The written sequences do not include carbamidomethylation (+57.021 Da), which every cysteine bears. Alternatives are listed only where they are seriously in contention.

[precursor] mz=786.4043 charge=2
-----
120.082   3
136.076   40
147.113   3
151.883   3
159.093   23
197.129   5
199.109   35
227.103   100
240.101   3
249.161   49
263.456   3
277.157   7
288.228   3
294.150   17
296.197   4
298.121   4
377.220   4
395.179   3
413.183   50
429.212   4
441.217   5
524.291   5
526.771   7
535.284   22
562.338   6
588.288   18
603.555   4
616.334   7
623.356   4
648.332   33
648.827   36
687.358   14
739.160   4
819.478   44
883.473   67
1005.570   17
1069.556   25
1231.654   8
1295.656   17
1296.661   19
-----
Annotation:
m/z 120.082: F immonium
m/z 136.076: Y immonium
m/z 147.113: y1
m/z 159.093: W immonium
m/z 197.129: PV internal
m/z 199.109: PE-CO internal
m/z 227.103: PE internal
m/z 249.161: a2
m/z 277.157: b2
m/z 294.150: y2
m/z 296.197: PVV internal
m/z 377.220: y3-CH4SO
m/z 413.183: PEW internal
m/z 441.217: y3
m/z 524.291: y4-CH4SO
m/z 526.771: y8-NH3++
m/z 535.284: y8++
m/z 588.288: y4
m/z 616.334: y10-CH4SO++
m/z 623.356: y5-CH4SO
m/z 648.332: y10++
m/z 687.358: y5
m/z 819.478: y7-CH4SO
m/z 883.473: y7
m/z 1069.556: y8
m/z 1231.654: y10-CH4SO
m/z 1295.656: y10
m/z 1296.661: y10 M+1
Putative peptide: IYPEWPVVFFM(+15.99)K (confidence 99%)
PTMs: oxidation on M11 | Monoisotopic mass: 1570.7894 Da | Precursor error: +2.9 ppm | Share of listed intensity explained: 88% | Backbone bonds with an ion: 8 of 11 | Precursor neutral mass: 1570.794 Da | Residues the ladder does not order: I1-Y2, P3-E4, P6-V7

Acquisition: The analysed material came from Homo sapiens. Digestion enzyme: trypsin. Fragmentation | HCD.